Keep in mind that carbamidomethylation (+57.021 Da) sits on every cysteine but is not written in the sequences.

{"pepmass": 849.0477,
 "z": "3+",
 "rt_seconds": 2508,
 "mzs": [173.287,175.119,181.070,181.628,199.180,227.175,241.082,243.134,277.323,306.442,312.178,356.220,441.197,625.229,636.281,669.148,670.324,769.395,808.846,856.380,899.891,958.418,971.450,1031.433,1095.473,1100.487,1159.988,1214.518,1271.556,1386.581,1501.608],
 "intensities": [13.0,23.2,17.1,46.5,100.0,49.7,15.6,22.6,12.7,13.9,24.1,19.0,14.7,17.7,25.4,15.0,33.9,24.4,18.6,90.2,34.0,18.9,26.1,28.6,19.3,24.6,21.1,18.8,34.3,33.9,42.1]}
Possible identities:
1. LLEEFDSPIDN[+0.9840]GNESDVQTEHR, 0.99
Formula: C106H161N29O44
Monoisotopic mass: 2544.1252 Da
Error: -1.6 ppm
Bonds covered: 14 of 21
Protein match: Bile pigment transporter 1 (BPT1, P14772)
Precursor neutral mass: 2544.121 Da
Order not fixed by the main ion series: E4-D6, P8-I9, S15-D16, Q18-E20
Marked peaks: y1 = 175.119, a2 = 199.180, b2 = 227.175, internal-LE = 243.134, y2 = 312.178, b3 = 356.220, internal-PIDN[+0.9840] = 441.197, y11^2+ = 636.281, y5 = 670.324, y6 = 769.395, y15^2+ = 856.380, y16^2+ = 899.891, y8 = 971.450, y19^2+ = 1095.473, y9 = 1100.487, y20^2+ = 1159.988, y10 = 1214.518, y11 = 1271.556, y12 = 1386.581, y13 = 1501.608

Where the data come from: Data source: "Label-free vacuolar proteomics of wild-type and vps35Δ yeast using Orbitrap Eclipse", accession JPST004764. The sample is from Saccharomyces cerevisiae. Sample details: strain: BY4741; material: isolated vacuoles; genotype: vps35 deletion; time: stationary phase. The proteins underwent trypsin digestion. Which instrument and fragmentation? Orbitrap Eclipse and HCD.